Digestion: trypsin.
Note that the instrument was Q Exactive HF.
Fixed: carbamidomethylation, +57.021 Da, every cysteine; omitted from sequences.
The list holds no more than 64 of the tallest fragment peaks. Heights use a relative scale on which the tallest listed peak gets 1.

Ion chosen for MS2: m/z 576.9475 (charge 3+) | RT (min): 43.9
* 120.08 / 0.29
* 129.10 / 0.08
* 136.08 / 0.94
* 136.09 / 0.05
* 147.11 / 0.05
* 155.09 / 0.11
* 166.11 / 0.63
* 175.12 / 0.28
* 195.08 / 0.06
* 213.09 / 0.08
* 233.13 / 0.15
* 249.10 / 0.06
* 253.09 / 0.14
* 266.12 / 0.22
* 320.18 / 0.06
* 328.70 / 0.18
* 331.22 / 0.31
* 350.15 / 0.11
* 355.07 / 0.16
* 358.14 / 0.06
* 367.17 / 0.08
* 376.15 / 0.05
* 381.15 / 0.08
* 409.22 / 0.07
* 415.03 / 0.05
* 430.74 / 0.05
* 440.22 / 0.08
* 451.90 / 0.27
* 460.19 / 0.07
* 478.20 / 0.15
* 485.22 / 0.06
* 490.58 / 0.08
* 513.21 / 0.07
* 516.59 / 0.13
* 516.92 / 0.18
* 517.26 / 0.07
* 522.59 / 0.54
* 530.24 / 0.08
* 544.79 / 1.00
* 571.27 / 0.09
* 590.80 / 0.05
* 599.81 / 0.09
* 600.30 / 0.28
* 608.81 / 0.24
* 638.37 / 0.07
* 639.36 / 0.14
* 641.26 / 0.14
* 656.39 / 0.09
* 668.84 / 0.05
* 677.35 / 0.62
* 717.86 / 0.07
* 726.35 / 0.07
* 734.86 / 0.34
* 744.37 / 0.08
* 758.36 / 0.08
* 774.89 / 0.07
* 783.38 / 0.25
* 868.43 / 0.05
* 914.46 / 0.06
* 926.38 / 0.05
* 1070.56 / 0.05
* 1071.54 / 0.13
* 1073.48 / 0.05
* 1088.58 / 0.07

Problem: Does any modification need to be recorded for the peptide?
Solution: No, there is none to report.

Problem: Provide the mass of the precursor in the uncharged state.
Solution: The expression (m/z − 1.00728) × 3 evaluates to 1727.821 Da.

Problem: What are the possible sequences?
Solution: YPDHQPMGFPLDRR
Confidence in the match: 0.99
Alternatives: none

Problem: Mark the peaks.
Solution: 544.79 (y9 2+) | 136.08 (immonium Y) | 166.11 (y2 2+) | 677.35 (y11 2+) | 522.59 (y13 3+) | 734.86 (y12 2+) | 331.22 (y2) | 120.08 (immonium F) | 600.30 (y10-NH3 2+) | 175.12 (y1) | 451.90 (y11 3+) | 783.38 (y13 2+) | 608.81 (y10 2+) | 266.12 (int HQ) | 328.70 (y5 2+) | 233.13 (a2) | 478.20 (int PDHQ) | 253.09 (int DH) | 641.26 (b5) | 639.36 (y5-NH3) | 1071.54 (y9-NH3) | 350.15 (int PDH) | 656.39 (y5) | 571.27 (precursor-NH3 3+) | 599.81 (y10-H2O 2+) | 213.09 (int PD) | 381.15 (int DHQ) | 513.21 (b4) | 638.37 (y5-H2O) | 726.35 (y12-NH3 2+) | 358.14 (b3-H2O) | 320.18 (y5-NH3 2+) | 376.15 (b3) | 926.38 (b8) | 668.84 (y11-NH3 2+) | 1070.56 (y9-H2O) | 430.74 (y7 2+)